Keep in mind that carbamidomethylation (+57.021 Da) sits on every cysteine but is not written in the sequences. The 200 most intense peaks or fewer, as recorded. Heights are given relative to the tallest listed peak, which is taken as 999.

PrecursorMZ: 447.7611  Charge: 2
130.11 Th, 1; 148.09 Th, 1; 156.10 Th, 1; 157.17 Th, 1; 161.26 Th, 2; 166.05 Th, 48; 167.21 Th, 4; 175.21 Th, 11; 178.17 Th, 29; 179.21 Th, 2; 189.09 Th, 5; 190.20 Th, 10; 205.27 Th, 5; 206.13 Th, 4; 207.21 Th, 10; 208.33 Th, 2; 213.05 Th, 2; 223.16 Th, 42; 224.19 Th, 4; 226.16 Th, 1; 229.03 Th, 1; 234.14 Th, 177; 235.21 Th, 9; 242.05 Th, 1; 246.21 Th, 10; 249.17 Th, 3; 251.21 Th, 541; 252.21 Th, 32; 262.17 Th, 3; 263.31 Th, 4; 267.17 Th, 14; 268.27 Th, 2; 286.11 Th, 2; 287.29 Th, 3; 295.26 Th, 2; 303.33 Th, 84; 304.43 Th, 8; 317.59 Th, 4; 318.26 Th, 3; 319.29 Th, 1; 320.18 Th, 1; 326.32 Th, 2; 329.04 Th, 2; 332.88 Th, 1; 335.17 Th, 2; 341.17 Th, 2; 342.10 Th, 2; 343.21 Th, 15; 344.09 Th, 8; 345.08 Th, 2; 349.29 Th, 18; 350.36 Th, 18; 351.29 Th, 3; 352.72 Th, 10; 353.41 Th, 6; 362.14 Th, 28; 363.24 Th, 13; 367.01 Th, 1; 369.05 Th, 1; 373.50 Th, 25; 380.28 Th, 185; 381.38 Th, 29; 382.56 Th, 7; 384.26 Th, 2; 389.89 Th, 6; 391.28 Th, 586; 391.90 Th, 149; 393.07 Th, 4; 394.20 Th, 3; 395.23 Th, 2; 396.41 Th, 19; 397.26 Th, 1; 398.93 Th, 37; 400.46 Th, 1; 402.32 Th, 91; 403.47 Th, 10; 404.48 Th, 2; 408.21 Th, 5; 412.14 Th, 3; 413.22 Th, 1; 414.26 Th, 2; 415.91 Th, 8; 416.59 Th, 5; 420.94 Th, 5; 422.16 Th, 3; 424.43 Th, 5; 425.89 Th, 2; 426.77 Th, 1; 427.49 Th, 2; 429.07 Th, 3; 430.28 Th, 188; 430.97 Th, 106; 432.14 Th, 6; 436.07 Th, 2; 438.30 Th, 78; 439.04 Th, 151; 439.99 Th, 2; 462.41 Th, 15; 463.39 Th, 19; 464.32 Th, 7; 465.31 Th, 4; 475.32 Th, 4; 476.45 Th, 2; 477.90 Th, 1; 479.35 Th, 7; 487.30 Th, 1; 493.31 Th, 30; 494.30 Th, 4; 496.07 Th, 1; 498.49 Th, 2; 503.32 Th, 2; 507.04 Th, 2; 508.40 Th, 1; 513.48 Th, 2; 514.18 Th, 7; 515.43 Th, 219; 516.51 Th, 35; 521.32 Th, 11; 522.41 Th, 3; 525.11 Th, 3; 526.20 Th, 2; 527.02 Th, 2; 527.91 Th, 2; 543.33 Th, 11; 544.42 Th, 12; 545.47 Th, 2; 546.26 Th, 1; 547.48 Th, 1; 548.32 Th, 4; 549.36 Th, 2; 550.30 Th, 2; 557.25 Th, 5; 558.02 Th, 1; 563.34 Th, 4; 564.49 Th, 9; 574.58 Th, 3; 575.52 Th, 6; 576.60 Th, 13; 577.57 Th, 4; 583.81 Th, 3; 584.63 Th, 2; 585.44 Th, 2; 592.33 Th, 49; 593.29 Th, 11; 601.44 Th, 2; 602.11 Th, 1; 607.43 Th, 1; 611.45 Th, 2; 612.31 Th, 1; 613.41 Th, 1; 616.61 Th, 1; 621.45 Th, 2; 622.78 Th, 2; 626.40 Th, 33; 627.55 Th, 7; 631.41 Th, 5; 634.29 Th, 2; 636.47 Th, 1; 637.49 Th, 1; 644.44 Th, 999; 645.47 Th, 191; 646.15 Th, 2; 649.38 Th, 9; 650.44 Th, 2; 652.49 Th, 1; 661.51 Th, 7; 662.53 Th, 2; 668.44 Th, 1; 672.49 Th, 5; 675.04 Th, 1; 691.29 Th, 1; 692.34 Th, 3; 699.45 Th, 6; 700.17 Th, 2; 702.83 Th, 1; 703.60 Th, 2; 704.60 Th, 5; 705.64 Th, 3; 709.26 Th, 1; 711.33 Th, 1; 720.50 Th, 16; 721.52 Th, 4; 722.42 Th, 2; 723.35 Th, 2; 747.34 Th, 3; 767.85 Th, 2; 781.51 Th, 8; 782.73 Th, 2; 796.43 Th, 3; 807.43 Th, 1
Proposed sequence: IHELVGAR
ID confidence: almost certain, 99%
PTMs: none | Elemental formula: C39H67N13O11 | Calculated monoisotopic mass: 893.5083 Da | Precursor error: -0.7 ppm | Explained intensity: 72% | Bonds covered: 5 of 7 | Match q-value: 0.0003 | Species: Oryza sativa | Precursor neutral mass: 893.508 Da
Fragment assignments: 303.33 y3 +GAR, 402.32 y4 +V, 515.43 y5 +L, 644.44 y6 +E, 391.28 y7 2+ +H, 251.21 b2 +IH, 380.28 b3 +E, 493.31 b4 +L, 592.33 b5 +V, 626.40 y6-H2O, 234.14 b2-NH3, 362.14 b3-H2O, 223.16 a2, 439.04 prec-H2O 2+, 381.38 b3 isotope, 403.47 y4 isotope, 494.30 b4 isotope, 516.51 y5 isotope, 593.29 b5 isotope, 627.55 y6-H2O isotope, 645.47 y6 isotope

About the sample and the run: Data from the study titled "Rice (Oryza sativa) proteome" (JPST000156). The sample was taken from Oryza sativa. Sample details: material: undifferentiated cultured cells; extract: tryptic digest. The proteins had been digested by trypsin. Instrument | LTQ Orbitrap. The fragment scans are low resolution (about ±0.5 m/z).